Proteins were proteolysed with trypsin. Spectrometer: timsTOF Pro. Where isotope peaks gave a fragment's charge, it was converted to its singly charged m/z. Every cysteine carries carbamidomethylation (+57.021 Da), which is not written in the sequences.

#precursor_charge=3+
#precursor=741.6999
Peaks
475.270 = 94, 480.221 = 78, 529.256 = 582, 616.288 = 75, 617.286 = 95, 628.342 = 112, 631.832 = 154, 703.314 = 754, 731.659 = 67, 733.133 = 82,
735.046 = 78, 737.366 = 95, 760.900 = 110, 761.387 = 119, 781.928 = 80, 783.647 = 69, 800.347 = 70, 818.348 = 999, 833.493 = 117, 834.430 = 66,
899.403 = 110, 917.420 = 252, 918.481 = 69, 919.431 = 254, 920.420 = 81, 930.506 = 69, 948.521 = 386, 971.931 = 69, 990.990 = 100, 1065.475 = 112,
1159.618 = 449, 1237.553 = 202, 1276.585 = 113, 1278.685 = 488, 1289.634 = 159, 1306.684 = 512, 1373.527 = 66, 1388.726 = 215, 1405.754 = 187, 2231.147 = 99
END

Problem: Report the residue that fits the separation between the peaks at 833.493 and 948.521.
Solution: Spacing 115.028 -> aspartate (D), residue mass 115.027.

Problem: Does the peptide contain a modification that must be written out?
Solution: The answer is no.

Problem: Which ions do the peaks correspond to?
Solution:
m/z 818.348: y7
m/z 529.256: y4
m/z 1306.684: b11
m/z 1278.685: a11
m/z 1159.618: b10
m/z 948.521: b8
m/z 917.420: y8
m/z 1388.726: b12-NH3
m/z 1405.754: b12
m/z 833.493: b7
m/z 760.900: b13++
m/z 899.403: y8-H2O
m/z 990.990: y17++
m/z 480.221: internal HNID
m/z 616.288: y5
m/z 800.347: y7-H2O
m/z 930.506: b8-H2O

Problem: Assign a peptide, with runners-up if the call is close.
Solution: IELLHNIDPNFVDSSPCPR (0.99)

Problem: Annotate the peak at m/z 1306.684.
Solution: Ion b11 is the peak at m/z 1306.684: the first 11 residues (IELLHNIDPNF), charge 1+.

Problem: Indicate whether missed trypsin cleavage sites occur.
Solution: No, none.

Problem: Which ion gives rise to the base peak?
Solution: For m/z 818.348, the assignment is y7: the last 7 residues (DSSPCPR), charge 1+.